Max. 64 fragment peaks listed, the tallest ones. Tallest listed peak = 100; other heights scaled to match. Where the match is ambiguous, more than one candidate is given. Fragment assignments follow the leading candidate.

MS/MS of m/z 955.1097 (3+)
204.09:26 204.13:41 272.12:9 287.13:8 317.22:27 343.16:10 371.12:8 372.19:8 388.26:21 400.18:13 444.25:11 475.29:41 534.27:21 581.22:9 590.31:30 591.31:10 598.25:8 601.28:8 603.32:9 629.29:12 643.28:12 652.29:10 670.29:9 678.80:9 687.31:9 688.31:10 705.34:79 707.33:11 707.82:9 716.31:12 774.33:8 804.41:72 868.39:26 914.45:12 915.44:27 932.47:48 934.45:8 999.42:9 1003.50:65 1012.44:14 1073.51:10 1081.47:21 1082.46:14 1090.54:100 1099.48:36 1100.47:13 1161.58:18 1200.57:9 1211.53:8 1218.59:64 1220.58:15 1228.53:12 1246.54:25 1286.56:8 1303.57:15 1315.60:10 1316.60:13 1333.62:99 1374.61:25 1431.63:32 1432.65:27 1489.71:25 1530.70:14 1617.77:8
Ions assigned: 204.13 = y2; 317.22 = y3; 388.26 = y4; 475.29 = y5; 590.31 = y6; 804.41 = y8; 932.47 = y9; 1003.50 = y10; 1090.54 = y11; 1161.58 = y12; 1218.59 = y13; 1333.62 = y14; 1489.71 = y16; 1617.77 = y18; 534.27 = b5; 705.34 = b8; 868.39 = b9; 1012.44 = b11; 1099.48 = b12; 1246.54 = b13; 1303.57 = b14; 652.29 = b14++; 1374.61 = b15; 1431.63 = b16; 716.31 = b16++; 1530.70 = b17; 914.45 = y9-H2O; 915.44 = y9-NH3; 1073.51 = y11-NH3; 1315.60 = y14-H2O; 1316.60 = y14-NH3; 688.31 = b8-NH3; 1081.47 = b12-H2O; 1082.46 = b12-NH3; 1228.53 = b13-H2O; 643.28 = b14-H2O++; 678.80 = b15-H2O++; 272.12 = internal-GVD; 287.13 = internal-SAQ; 343.16 = internal-QVD
Possible sequences:
* KNAGYGGGYSGSFGAGVDGASAQVDDSALGK (confidence 0.99)
PTMs: none
Precursor error: +0.6 ppm
Share of listed intensity explained: 81%
Backbone bonds with an ion: 21 of 30
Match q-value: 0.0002
Residues whose order the peaks leave open: K1-Y5, S10-G11, V24-D25, G30-K31

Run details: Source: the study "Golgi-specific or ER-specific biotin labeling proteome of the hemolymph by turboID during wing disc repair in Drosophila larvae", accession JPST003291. Sampled organism(s): Drosophila melanogaster. Protein digestion was performed with trypsin. The instrument in this experiment was Q Exactive; ions were fragmented by HCD.